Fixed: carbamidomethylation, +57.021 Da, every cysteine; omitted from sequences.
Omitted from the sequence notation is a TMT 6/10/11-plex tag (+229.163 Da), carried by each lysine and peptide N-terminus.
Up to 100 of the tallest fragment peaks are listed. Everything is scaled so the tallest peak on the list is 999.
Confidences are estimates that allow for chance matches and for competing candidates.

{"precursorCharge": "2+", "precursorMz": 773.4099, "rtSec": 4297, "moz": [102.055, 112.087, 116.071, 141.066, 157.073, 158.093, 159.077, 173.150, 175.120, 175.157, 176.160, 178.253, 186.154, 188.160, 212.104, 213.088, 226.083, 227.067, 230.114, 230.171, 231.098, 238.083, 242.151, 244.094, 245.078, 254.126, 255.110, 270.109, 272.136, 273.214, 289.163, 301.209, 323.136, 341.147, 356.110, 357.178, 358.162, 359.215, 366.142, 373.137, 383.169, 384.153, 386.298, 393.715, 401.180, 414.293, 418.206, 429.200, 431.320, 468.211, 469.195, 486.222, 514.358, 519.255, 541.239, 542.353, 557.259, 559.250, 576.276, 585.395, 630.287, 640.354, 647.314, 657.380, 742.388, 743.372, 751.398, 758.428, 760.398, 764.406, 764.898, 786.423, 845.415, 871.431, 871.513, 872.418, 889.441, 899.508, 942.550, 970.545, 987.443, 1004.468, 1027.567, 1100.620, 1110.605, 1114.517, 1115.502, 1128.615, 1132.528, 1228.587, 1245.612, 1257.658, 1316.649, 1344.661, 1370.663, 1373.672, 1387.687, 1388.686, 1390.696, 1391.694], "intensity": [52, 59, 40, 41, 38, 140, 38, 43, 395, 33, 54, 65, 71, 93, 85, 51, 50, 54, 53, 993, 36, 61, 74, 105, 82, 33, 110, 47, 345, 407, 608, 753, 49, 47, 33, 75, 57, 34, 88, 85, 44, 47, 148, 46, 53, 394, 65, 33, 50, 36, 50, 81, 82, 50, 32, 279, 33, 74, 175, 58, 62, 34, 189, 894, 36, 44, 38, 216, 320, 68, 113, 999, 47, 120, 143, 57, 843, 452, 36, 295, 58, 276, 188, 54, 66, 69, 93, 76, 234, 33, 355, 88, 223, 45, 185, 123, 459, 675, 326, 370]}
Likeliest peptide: ALQDELAGTENR
Certainty: very strong
Mods: only the fixed ones | Mass error: +3.6 ppm | Explained intensity: 76% | Backbone bonds with an ion: 11 of 11 | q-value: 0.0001 | Protein match: LemA family protein (Dhaf_0874, B8FX51) | Location: 119-130 | Protein's organism: Desulfitobacterium hafniense | Observed mass: 1544.805 Da | Order not fixed by the main ion series: none
Explained peaks:
  102.06 immonium E
  112.09 immonium R-NH3
  141.07 GT-H2O internal
  158.09 y_1-NH3
  159.08 GT internal
  175.12 y_1
  212.10 AGT-H2O internal
  213.09 TE-H2O internal
  227.07 DE-H2O internal
  230.11 AGT internal
  230.17 cleaved tag
  231.10 TE internal
  242.15 LQ internal
  244.09 QD internal
  245.08 DE internal
  272.14 y_2-NH3
  273.21 a_1
  289.16 y_2
  301.21 b_1
  357.18 LQD internal
  358.16 DEL internal
  373.14 QDE internal
  386.30 a_2
  401.18 y_3-NH3
  414.29 b_2
  418.21 y_3
  429.20 DELA internal
  486.22 LQDE internal
  514.36 a_3
  519.26 y_4
  542.35 b_3
  559.25 y_5-NH3
  576.28 y_5
  630.29 y_6-NH3
  640.35 b_4-NH3
  647.31 y_6
  657.38 b_4
  742.39 y_7-H2O
  743.37 y_7-NH3
  758.43 a_5
  760.40 y_7
  764.41 precursor-H2O(2+)
  764.90 precursor-NH3(2+)
  786.42 b_5
  871.43 y_8-H2O
  871.51 a_6
  872.42 y_8-NH3
  889.44 y_8
  899.51 b_6
  942.55 a_7
  970.55 b_7
  987.44 y_9-NH3
  1004.47 y_9
  1027.57 b_8
  1100.62 a_9
  1110.61 b_9-H2O
  1114.52 y_10-H2O
  1115.50 y_10-NH3
  1128.62 b_9
  1132.53 y_10
  1228.59 y_11-NH3
  1245.61 y_11
  1257.66 b_10

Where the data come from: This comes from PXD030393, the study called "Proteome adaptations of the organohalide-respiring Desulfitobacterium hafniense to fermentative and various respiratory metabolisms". The sample was obtained from Desulfitobacterium hafniense DCB-2. Conditions of this sample: strain: DCB-2; material: cells; extract: OFF-Gel peptide fraction; fraction: 01. Proteins were proteolysed with trypsin. MS/MS on Orbitrap Fusion Lumos, fragmentation by HCD.